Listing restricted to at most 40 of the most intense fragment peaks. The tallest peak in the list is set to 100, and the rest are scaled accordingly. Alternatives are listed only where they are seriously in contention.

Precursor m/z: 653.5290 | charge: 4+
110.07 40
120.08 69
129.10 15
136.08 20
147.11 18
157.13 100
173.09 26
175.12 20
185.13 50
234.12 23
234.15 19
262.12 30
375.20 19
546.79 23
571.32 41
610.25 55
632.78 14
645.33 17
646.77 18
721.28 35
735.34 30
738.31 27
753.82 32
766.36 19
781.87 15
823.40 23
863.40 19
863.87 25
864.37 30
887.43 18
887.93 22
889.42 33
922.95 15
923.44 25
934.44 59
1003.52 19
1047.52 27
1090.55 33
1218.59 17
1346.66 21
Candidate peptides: {"TAVHSEFMHDHVDYGFQSC[+57.0215]ESK": 0.90}
Mods: carbamidomethylation on C19
Molecular formula: C112H159N31O38S2
Monoisotopic mass: 2610.0904 Da
Precursor mass error: -1.3 ppm
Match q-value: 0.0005
Peptide ends: one end was not made by the enzyme
Order not fixed by the main ion series: T1-A2, V3-H11, V12-D13, Y14-G15, S18-S21
Interpreted peaks: 110.07 Imm-H | 120.08 Imm-F | 129.10 y1-H2O | 136.08 Imm-Y | 147.11 y1 | 173.09 b2 | 610.25 y5 | 646.77 b11++ | 721.28 y6-NH3 | 738.31 y6 | 753.82 b13++ | 863.87 b15++ | 864.37 b15++ isotope

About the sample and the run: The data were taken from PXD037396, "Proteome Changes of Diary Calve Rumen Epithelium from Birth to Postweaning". Biological source: Bos taurus. Sample conditions: strain: Holstein; material: rumen epithelium. The digest was prepared with trypsin. Fragment spectra were generated by HCD and measured on Q Exactive HF.